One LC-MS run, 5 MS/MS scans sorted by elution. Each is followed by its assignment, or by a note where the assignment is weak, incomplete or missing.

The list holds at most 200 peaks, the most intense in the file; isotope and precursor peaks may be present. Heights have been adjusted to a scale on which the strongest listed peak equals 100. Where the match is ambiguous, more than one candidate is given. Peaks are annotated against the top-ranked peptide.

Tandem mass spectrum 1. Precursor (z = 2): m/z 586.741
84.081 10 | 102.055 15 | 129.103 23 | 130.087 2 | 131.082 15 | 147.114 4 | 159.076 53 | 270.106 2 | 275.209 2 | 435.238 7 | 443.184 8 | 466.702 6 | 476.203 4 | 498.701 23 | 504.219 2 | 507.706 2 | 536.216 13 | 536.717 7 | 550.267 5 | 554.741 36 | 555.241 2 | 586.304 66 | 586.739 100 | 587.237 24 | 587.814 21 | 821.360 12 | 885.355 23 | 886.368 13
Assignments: 84.081 imm. K-NH3, 102.055 imm. E, 129.103 y1-H2O, 130.087 y1-NH3, 131.082 a2, 147.114 y1, 159.076 b2, 270.106 b3-H2O, 275.209 y2, 435.238 y3, 443.184 y7^2, 498.701 y8-H2O^2, 504.219 y9-CH4SO^2, 507.706 y8^2, 536.216 y9^2, 536.717 y9^2 iso1, 550.267 y4, 554.741 precursor-CH4SO^2, 555.241 precursor-CH4SO^2 iso1, 586.739 precursor^2, 587.237 precursor^2 iso1, 821.360 y7-CH4SO, 885.355 y7
Hits:
1. TGEGM[+15.9949]MDC[+57.0215]KK	low, 60%
2. TGEGMM[+15.9949]DC[+57.0215]KK	low, 40%
The peaks do not settle the modification site.
Taxon: Pseudomonas putida
Observed mass: 1171.467 Da

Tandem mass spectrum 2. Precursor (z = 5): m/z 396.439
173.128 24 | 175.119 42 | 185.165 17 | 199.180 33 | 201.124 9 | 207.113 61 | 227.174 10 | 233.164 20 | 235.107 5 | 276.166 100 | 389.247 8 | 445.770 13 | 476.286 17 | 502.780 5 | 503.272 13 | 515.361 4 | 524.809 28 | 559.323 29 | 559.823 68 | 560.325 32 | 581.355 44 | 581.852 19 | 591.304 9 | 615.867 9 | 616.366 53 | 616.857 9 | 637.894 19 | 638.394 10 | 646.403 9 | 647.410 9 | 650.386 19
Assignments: 173.128 SI-CO internal, 175.119 y1, 185.165 a2, 199.180 IL-CO internal, 201.124 SI internal, 227.174 IL internal, 276.166 y2, 389.247 y3, 476.286 y4, 524.809 b9^2, 581.355 b10^2, 581.852 b10^2 iso1, 591.304 y5, 637.894 b11^2, 638.394 b11^2 iso1
Hits:
1. LVEHKKDVVILLDSITR	high, 99%
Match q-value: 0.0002
Taxon: Pseudomonas putida
Observed mass: 1977.159 Da

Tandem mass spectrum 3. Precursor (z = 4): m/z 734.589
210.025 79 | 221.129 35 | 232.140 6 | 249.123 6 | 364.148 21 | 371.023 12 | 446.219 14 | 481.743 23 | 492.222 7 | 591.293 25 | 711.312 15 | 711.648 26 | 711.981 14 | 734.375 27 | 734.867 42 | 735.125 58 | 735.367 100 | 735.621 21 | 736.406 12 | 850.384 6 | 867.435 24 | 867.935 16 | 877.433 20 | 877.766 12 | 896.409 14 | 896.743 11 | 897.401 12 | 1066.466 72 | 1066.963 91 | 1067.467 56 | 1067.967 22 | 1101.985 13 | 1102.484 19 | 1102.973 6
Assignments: 221.129 a2, 232.140 y2, 249.123 b2, 364.148 b3, 492.222 y4, 591.293 y5, 711.312 y18^3, 711.648 y18^3 iso1, 711.981 y18^3 iso2, 850.384 y7, 1066.466 y18^2, 1066.963 y18^2 iso1, 1067.467 y18^2 iso2, 1067.967 y18^2 iso3, 1101.985 y19^2, 1102.484 y19^2 iso1
Hits:
1. FTDIQKAPGGEGFNHWYHC[+57.0215]VVMEGR	fairly high, 90%
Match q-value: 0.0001
Taxon: Pseudomonas putida
Observed mass: 2934.327 Da

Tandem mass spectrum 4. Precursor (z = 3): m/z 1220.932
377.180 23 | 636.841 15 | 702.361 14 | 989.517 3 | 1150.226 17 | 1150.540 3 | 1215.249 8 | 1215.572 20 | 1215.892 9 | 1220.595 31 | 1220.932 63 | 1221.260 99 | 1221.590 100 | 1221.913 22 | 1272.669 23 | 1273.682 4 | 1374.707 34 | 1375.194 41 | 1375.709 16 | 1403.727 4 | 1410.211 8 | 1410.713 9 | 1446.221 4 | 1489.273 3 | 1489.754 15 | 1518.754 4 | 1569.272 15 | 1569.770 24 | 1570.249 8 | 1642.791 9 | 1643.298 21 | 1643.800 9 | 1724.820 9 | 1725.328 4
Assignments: 377.180 b3, 636.841 y11^2, 702.361 y12^2, 989.517 y8, 1215.249 precursor-NH3^3, 1220.932 precursor^3, 1221.260 precursor^3 iso1, 1221.590 precursor^3 iso2, 1272.669 y11, 1273.682 y11 iso1, 1374.707 y24^2, 1403.727 y12, 1410.211 y25^2, 1410.713 y25^2 iso1, 1489.273 y27^2, 1518.754 y13, 1569.272 y28^2, 1569.770 y28^2 iso1, 1642.791 y29^2, 1643.298 y29^2 iso1, 1643.800 y29^2 iso2
Hits:
1. NVYFC[+57.0215]SAAPAVRYPNVYGIDMPSVHELIAHNR	fairly high, 90%
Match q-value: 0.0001
Taxon: Pseudomonas putida
Observed mass: 3659.774 Da

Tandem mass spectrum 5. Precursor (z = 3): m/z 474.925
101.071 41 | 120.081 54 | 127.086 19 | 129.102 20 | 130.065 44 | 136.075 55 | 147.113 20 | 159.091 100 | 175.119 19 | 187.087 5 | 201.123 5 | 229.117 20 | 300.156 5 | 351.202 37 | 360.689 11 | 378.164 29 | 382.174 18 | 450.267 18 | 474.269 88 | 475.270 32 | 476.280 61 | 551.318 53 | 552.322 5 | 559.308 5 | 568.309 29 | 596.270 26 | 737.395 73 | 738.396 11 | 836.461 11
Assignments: 120.081 imm. F, 129.102 y1-H2O, 147.113 y1, 159.091 imm. W, 201.123 a2, 229.117 b2, 300.156 b3, 351.202 y3, 360.689 y6-NH3^2, 450.267 y4, 551.318 y5, 552.322 y5 iso1, 737.395 y6, 738.396 y6 iso1, 836.461 y7
Hits:
1. IDASTVVWTVGFK	high, 99%
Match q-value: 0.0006
Taxon: Pseudomonas putida
Observed mass: 1421.753 Da

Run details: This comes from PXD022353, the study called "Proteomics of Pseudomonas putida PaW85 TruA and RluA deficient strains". The material is from Pseudomonas putida KT2440. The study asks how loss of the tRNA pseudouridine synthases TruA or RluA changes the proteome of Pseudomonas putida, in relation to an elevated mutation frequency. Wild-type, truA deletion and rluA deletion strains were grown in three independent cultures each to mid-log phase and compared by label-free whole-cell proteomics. Sample details: strain: PaW85 (KT2440 isogenic); material: whole cells; genotype: truA deletion; medium: M9 glucose + casamino acids; time: mid-log phase. The proteins underwent trypsin digestion. These spectra were measured on LTQ Orbitrap XL.